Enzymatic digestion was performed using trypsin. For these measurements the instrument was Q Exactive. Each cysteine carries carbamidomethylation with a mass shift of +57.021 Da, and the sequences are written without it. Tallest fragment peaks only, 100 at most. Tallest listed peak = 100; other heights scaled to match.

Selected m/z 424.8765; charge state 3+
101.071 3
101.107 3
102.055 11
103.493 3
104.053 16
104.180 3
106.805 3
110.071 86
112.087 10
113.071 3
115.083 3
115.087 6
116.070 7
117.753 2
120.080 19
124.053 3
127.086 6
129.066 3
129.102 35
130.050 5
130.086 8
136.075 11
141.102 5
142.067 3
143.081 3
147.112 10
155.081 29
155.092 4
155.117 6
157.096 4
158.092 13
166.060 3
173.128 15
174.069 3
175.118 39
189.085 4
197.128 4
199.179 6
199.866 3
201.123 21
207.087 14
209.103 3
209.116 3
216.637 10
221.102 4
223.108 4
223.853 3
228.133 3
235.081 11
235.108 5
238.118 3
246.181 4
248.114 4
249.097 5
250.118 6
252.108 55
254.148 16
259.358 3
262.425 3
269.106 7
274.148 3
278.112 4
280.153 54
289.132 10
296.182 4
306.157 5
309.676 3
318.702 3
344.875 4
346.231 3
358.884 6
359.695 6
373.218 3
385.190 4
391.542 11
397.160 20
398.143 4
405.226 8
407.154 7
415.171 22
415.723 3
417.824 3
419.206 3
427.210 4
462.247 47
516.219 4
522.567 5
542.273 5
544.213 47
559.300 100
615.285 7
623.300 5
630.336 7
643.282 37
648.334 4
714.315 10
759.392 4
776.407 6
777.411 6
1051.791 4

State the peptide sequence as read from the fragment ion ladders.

The uncharged mass of the precursor at m/z 424.8765 (3+) is 1271.608 Da.

The y-ion series, read from the C-terminus, with a start of 19.018 (water plus a proton):
y1 175.118: +156.100 = R
y2 306.157: +131.039 = M
y3 405.226: +99.069 = V
y4 462.247: +57.021 = G
y5 559.300: +97.053 = P
y6 630.336: +71.036 = A
MH+ - last y ion: 642.28 = a gap of unknown composition

b series, N-terminal end first, starting from the mass of a proton (1.007):
b2 252.108: +251.101 = perhaps H + N (order unknown)
b3 415.171: +163.063 = Y
b4 544.213: +129.042 = E
b5 643.282: +99.069 = V
b6 714.315: +71.033 = A

These singly charged ions give only part of the sequence: [251.101 Da]YEVAPGVMR.

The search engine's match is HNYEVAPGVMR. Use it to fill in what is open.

Gap 251.101 -> HN (251.102)
Calculated mass 1271.608 Da; observed 1271.608 Da.

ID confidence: 99%
Annotated peaks: 102.055 = E immonium; 104.053 = M immonium; 110.071 = H immonium; 112.087 = R-17 immonium; 127.086 = internal PG-28; 129.102 = internal GV-28; 136.075 = Y immonium; 155.081 = internal PG; 157.096 = internal GV; 158.092 = y1-17; 175.118 = y1; 235.081 = b2-17; 250.118 = internal NY-28; 252.108 = b2; 254.148 = internal PGV; 278.112 = internal NY; 280.153 = y5^2; 289.132 = y2-17; 306.157 = y2; 385.190 = internal PGVM; 397.160 = b3-18; 398.143 = b3-17; 405.226 = y3; 407.154 = internal NYE; 415.171 = b3; 462.247 = y4; 516.219 = a4; 542.273 = y5-17; 544.213 = b4; 559.300 = y5; 615.285 = a5; 630.336 = y6; 643.282 = b5; 714.315 = b6